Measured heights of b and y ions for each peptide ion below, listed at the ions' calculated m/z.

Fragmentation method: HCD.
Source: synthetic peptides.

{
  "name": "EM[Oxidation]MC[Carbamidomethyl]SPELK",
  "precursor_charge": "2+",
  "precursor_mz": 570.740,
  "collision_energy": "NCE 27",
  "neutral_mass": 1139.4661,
  "mass": [147.1128, 260.1969, 277.0853, 367.1811, 389.2395, 408.1258, 432.7013, 486.2922, 506.2190, 573.3243, 655.1884, 733.3549, 864.3954, 881.2838],
  "y": [19, 24, 22, 3, 4, 4, 24, 57, 11, 72, 1, 76, 100, 2],
  "annotation": ["y1", "y2", "b2", "y6²⁺", "y3", "b3", "y7²⁺", "y4", "y8²⁺", "y5", "b5", "y6", "y7", "b7"]
}

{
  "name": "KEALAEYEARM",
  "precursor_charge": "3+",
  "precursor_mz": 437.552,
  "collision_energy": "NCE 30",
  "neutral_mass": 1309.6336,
  "mass": [150.0583, 258.1448, 306.1594, 321.6765, 329.1819, 335.1549, 377.1966, 442.2660, 506.2391, 513.3031, 581.2986, 642.3457, 669.3025, 798.3451, 805.4091],
  "y": [3, 10, 8, 1, 15, 20, 86, 40, 100, 52, 2, 46, 60, 8, 6],
  "annotation": ["y1", "b2", "y2", "b6²⁺", "b3", "y5²⁺", "y3", "b4", "y4", "b5", "b10²⁺", "b6", "y5", "y6", "b7"]
}

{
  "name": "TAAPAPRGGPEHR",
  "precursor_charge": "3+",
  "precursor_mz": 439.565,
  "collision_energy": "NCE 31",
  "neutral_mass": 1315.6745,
  "mass": [173.0921, 175.1190, 244.1292, 312.1779, 453.2386, 488.7572, 537.2836, 572.8021, 608.3207, 652.3162],
  "y": [42, 11, 7, 15, 17, 13, 100, 70, 19, 2],
  "annotation": ["b2", "y1", "b3", "y2", "y8²⁺", "y9²⁺", "y10²⁺", "y11²⁺", "y12²⁺", "y6"]
}

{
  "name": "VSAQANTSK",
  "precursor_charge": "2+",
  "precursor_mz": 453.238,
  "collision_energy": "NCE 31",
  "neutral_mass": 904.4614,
  "mass": [147.1128, 187.1077, 234.1448, 258.1448, 335.1925, 360.1878, 449.2354, 520.2725, 648.3311, 719.3682, 806.4003],
  "y": [34, 32, 14, 12, 13, 3, 19, 57, 33, 74, 100],
  "annotation": ["y1", "b2", "y2", "b3", "y3", "y7²⁺", "y4", "y5", "y6", "y7", "y8"]
}

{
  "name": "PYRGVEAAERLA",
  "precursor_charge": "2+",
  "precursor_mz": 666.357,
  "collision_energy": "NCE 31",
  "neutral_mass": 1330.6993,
  "mass": [203.1390, 261.1234, 359.2401, 387.2007, 417.2245, 422.7192, 487.2405, 488.2827, 536.2989, 565.2911, 617.8306, 621.8331, 630.3569, 702.3569, 759.3995, 773.3940, 844.4312, 858.4680, 915.4894, 973.4738],
  "y": [7, 11, 28, 4, 28, 3, 6, 3, 21, 100, 13, 24, 35, 30, 14, 6, 12, 5, 48, 26],
  "annotation": ["y2", "b2", "y3", "b7²⁺", "b3", "b8²⁺", "b9²⁺", "y4", "y10²⁺", "b10²⁺", "y11²⁺", "b11²⁺", "y6", "b6", "y7", "b7", "b8", "y8", "y9", "b9"]
}

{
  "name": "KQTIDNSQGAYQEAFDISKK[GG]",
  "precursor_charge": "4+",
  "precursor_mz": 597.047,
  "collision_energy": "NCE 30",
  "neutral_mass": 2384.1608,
  "mass": [197.1271, 257.1608, 261.1557, 358.2085, 389.2507, 394.2009, 426.2347, 461.7533, 471.2926, 476.2827, 486.7409, 522.2595, 586.3195, 589.3668, 603.7911, 671.8355, 700.3624, 704.3937, 732.3417, 735.8648, 787.3945, 851.4622, 915.4531, 922.4993, 972.4745, 1043.5116, 1051.5419, 1179.6005, 1206.5750],
  "y": [13, 10, 35, 7, 32, 37, 14, 6, 23, 94, 12, 7, 27, 55, 8, 13, 44, 100, 9, 22, 30, 83, 10, 48, 13, 22, 30, 9, 11],
  "annotation": ["y4³⁺", "b2", "y1", "b3", "y2", "b7²⁺", "y6²⁺", "y7²⁺", "b4", "y3", "b9²⁺", "b10²⁺", "b5", "y4", "b11²⁺", "y10²⁺", "b6", "y5", "b13²⁺", "y12²⁺", "b7", "y6", "b8", "y7", "b9", "b10", "y8", "y9", "b11"]
}